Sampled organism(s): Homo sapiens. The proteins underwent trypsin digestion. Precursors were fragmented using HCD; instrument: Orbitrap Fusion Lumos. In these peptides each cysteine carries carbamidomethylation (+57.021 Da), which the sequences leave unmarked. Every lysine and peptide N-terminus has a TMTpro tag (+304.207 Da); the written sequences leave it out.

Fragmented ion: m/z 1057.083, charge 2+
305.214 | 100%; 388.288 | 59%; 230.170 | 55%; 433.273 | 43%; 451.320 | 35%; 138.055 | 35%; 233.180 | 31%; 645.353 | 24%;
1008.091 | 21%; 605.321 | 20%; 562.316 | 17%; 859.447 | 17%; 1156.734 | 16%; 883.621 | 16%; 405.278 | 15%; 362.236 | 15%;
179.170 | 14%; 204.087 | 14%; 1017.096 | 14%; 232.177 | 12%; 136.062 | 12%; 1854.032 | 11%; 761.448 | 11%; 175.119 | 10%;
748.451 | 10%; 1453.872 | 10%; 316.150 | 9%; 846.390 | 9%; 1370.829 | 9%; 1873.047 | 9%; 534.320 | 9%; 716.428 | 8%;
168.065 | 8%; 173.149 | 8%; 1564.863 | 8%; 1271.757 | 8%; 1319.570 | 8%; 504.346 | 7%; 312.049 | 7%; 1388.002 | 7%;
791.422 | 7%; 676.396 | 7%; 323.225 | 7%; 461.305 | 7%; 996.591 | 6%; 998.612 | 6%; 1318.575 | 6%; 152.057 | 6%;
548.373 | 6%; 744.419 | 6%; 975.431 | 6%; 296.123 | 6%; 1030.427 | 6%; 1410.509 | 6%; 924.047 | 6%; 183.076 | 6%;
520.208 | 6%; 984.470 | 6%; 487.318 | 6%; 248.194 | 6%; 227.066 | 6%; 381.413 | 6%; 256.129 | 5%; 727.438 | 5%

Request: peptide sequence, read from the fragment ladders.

The precursor appears at m/z 1057.083 with charge 2+; its neutral mass is 2112.151 Da.

Starting from water plus a proton (19.018), the y series reads from the C-terminus:
y1 451.320: +432.302 = K(+304.21)
y2 883.621: +432.301 = K(+304.21)
y4 1156.734: +273.113 = a mass that would fit C(+57.02) + L/I, or S + W
y5 1271.757: +115.023 = D
y6 1370.829: +99.072 = V
Spacing between the final y ion and MH+: 742.33 = an open gap

b ladder, read from the N-terminal end, beginning with a proton (1.007):
b1 433.273: +432.266 = Q with the terminal +304.21
b2 562.316: +129.043 = E

Joining the ladders at b 562.316 and y 1370.829: 181.02 = T(+79.97)

So far the sequence reads QET(+79.97)VD(273.113 Da)KK, with masses in place of the unread parts.

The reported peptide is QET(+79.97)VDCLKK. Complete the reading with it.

C(+57.02)L accounts for the 273.113 gap (calc. 273.115).
The whole peptide comes to 2112.147 Da, against 2112.151 measured.

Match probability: 99%
Marked peaks: 451.320: y1+, 883.621: y2+, 1156.734: y4+, 1271.757: y5+, 1370.829: y6+, 433.273: b1+, 562.316: b2+, 1453.872: y7-H3PO4+, 727.438: y7-H3PO4++, 645.353: b3-H3PO4+, 744.419: b4-H3PO4+, 859.447: b5-H3PO4+, 1564.863: b8-H3PO4+, 405.278: a1+, 534.320: a2+, 1008.091: p-H3PO4++, 305.214: intact tag